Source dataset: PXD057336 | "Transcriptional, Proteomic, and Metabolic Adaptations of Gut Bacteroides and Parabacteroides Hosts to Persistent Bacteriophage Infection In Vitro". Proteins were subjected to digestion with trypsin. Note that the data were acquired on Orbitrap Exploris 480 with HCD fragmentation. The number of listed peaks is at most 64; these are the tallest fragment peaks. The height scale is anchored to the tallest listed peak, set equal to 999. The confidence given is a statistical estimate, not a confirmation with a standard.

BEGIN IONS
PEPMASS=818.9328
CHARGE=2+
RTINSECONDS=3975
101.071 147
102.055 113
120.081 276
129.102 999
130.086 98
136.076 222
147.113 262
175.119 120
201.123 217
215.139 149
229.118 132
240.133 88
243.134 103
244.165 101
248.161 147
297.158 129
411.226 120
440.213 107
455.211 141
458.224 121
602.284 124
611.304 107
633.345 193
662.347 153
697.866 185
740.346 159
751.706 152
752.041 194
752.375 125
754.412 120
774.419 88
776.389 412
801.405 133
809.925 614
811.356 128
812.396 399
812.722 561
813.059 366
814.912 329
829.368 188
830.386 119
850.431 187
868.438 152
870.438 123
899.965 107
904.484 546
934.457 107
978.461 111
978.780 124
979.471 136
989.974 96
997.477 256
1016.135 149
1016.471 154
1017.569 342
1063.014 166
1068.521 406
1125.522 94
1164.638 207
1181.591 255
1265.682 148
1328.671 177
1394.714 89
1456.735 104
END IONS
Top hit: ELETFIKNGIESTR
P(correct): 99%
Modifications: none
Explained intensity: 31%
Bond coverage: 9 of 13
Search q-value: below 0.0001
Ion assignments: 175.119 = y1; 662.347 = y6; 776.389 = y7; 904.484 = y8; 1017.569 = y9; 1164.638 = y10; 1265.682 = y11; 633.345 = y11^2+; 697.866 = y12^2+; 754.412 = y13^2+; 243.134 = b2; 455.211 = b4-H2O; 602.284 = b5-H2O; 102.055 = a1; 215.139 = a2; 809.925 = prec-H2O^2+; 120.081 = imm(F)
Probable co-eluting peptide: EAKEQENPAQFLAEKEAEYTK (3+, m/z 818.40): 147.113 = y1; 248.161 = y2; 411.226 = y3; 458.224 = b4; 611.304 = y5; 740.346 = y6; 829.368 = b7; 868.438 = y7; 997.477 = y8; 1068.521 = y9; 1125.522 = b10; 1328.671 = y11; 1456.735 = y12